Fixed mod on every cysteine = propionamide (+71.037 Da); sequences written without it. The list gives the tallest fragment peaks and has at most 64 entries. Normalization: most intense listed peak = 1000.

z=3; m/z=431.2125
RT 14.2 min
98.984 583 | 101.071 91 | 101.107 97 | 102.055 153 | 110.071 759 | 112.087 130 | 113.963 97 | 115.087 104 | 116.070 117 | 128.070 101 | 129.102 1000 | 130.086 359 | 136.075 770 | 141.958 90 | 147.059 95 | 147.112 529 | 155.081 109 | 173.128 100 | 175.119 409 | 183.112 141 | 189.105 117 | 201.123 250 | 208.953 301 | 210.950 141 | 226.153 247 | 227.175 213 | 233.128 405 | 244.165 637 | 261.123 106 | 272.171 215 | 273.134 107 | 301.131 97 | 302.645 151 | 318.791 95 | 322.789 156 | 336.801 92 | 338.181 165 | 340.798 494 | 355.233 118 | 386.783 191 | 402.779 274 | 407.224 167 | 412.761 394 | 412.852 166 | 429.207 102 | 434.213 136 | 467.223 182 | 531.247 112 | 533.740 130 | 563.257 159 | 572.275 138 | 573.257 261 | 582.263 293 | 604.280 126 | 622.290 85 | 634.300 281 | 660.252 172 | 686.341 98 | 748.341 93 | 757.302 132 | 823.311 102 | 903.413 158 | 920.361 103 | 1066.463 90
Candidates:
1. KPYCNAHYPK: 99%
Formula: C59H86N16O15S
Precursor error: -1.7 ppm
Matched intensity: 43%
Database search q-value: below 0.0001
Residues whose order the peaks leave open: N5-A6
Peak identities: 147.112 is y1; 244.165 is y2; 407.224 is y3; 903.413 is y7; 1066.463 is y8; 533.740 is y8++; 582.263 is y9++; 226.153 is b2; 563.257 is b4; 748.341 is b6; 573.257 is b9++; 129.102 is y1-H2O; 130.086 is y1-NH3; 273.134 is b4-H2O++; 101.107 is a1; 757.302 is internal-PYCNAH; 110.071 is imm. H; 136.075 is imm. Y

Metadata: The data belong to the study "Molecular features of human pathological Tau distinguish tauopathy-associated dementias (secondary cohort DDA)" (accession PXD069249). The sample under study is from Homo sapiens. Sample conditions: material: brain tissue, Brodmann area 39; extract: sarkosyl-insoluble fraction; clinical group: corticobasal degeneration. enzyme=trypsin. These are HCD spectra acquired on Q Exactive HF.